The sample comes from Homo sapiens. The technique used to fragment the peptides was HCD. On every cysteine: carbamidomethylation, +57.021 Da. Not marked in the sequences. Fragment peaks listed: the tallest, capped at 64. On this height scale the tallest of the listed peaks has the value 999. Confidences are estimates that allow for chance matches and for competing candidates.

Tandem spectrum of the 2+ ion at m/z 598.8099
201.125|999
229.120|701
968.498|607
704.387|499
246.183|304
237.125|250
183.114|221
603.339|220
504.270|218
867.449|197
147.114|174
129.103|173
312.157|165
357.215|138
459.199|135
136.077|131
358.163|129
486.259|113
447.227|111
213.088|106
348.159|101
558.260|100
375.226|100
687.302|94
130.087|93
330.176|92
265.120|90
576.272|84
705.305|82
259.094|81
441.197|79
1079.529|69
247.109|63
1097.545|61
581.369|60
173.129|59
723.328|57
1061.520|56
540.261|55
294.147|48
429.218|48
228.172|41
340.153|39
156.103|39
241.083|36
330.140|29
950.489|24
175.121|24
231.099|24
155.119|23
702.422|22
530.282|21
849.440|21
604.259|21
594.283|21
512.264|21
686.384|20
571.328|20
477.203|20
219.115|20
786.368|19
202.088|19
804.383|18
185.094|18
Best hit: VETYTVEEVK - confident
Modifications: none; Chemical formula: C53H85N11O20; Calculated mass: 1195.5972 Da; Precursor error: +6.7 ppm; Explained intensity: 78%; Measured neutral mass: 1195.605 Da; Residues the ladder does not order: none
Marked peaks: a(2) = 201.125, b(2) = 229.120, y(8) = 968.498, y(6) = 704.387, y(2) = 246.183, TY-28 internal = 237.125, y(5) = 603.339, y(4) = 504.270, y(7) = 867.449, y(1) = 147.114, y(1)-18 = 129.103, b(3)-18 = 312.157, y(3)-18 = 357.215, imm(Y) = 136.077, VEE internal = 358.163, y(4)-18 = 486.259, ET-18 internal = 213.088, y(3) = 375.226, y(1)-17 = 130.087, TY internal = 265.120, b(5)-18 = 576.272, EE internal = 259.094, y(9)-18 = 1079.529, TY-18 internal = 247.109, y(9) = 1097.545, y(2)-18 = 228.172, VEE-18 internal = 340.153, EE-18 internal = 241.083, y(8)-18 = 950.489, ET internal = 231.099, y(7)-18 = 849.440, b(5) = 594.283, b(7)-18 = 804.383